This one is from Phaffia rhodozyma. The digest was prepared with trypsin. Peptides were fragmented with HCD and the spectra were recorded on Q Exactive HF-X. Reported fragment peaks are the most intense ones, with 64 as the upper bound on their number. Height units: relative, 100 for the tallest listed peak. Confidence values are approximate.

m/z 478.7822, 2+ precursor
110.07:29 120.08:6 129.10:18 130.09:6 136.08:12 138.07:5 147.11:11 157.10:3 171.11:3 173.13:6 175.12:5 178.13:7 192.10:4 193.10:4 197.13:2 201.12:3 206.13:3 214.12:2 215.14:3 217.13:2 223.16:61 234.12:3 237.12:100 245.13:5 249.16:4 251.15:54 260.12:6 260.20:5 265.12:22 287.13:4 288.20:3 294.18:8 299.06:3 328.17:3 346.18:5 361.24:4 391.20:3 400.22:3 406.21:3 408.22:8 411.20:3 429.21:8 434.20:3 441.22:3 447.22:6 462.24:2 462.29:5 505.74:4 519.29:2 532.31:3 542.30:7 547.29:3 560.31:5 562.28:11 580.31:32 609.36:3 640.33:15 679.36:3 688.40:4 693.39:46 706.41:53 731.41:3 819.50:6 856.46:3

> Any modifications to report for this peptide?
None to report.

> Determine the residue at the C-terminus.
Lysine, written K.

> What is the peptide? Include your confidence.
- HLPFTTLK | 99%

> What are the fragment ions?
a2	223.16
b2	251.15
y6	706.41
immonium H	110.07
y1-H2O	129.10
y1	147.11
immonium F	120.08
y7	819.50
int(PFTT)	447.22
y1-NH3	130.09
int(PFT)	346.18
y4	462.29
y2	260.20
int(PFTTL)	560.31
y6-H2O	688.40
y3	361.24
y5	609.36
b6-H2O	679.36
int(PFT-H2O)	328.17

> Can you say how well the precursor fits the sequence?
The expected m/z is 478.7818, making the error +0.8 ppm.

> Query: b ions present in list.
b2.

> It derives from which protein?
Meiotic cell division protein Pelota/DOM34 (A0A0F7SFF0), residues 699 to 706.

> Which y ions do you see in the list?
y1, y2, y3, y4, y5, y6 and y7.